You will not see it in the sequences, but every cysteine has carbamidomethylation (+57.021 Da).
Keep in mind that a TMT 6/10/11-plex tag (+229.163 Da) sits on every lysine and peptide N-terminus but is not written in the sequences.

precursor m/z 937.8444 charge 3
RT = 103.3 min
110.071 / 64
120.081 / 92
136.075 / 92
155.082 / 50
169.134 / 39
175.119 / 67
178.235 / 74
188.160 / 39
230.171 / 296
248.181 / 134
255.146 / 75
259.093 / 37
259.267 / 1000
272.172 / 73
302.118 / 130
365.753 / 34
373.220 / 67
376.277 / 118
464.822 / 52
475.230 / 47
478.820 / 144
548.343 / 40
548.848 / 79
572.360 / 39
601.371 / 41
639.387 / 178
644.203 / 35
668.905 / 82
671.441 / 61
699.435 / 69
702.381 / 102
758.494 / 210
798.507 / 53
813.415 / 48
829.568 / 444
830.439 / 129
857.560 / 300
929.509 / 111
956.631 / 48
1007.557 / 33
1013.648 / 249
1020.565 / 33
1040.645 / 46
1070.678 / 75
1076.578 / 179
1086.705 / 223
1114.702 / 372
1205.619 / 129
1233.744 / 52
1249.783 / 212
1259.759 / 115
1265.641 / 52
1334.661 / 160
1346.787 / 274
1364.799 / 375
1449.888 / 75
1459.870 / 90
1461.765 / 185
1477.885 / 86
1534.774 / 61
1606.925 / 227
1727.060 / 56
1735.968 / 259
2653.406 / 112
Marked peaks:
m/z 120.081: imm(F)
m/z 136.075: imm(Y)
m/z 175.119: y1
m/z 230.171: whole tag
m/z 255.146: y2-NH3
m/z 259.093: int EE
m/z 272.172: y2
m/z 373.220: y3
m/z 478.820: b5++
m/z 548.848: b7-H2O++
m/z 639.387: b8++
m/z 702.381: y6
m/z 758.494: b3
m/z 813.415: y7-NH3
m/z 829.568: a4
m/z 830.439: y7
m/z 857.560: b4
m/z 929.509: y8
m/z 956.631: b5
m/z 1013.648: b6
m/z 1076.578: y9
m/z 1086.705: a7
m/z 1114.702: b7
m/z 1205.619: y10
m/z 1259.759: b8-H2O
m/z 1334.661: y11
m/z 1346.787: b9-H2O
m/z 1364.799: b9
m/z 1449.888: a10
m/z 1459.870: b10-H2O
m/z 1477.885: b10
m/z 1534.774: y13
m/z 1606.925: b11
m/z 1735.968: b12
Ranking:
  GKNVVGTYSIEEFVQSLETPR - 0.99
Molecular formula: C120[13C]8H205N29[15N]2O39; Calculated monoisotopic mass: 2810.5220 Da; Precursor mass error: -3.8 ppm; Source protein: 6-phosphogluconate dehydrogenase, NADP(+)-dependent, decarboxylating (gndA, P80859); Residues: 48-68; Species: Bacillus subtilis; Precursor neutral mass: 2810.511 Da; Order not fixed by the main ion series: G1-N3, S16-E18

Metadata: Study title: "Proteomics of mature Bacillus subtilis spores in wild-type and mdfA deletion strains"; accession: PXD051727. The sample analysed here came from Bacillus subtilis PY79. Sample conditions: strain: PY79; material: mature spores; extract: high pH reversed-phase peptide fraction; fraction: 6. Proteolysis: trypsin. Acquisition was done on Orbitrap Fusion.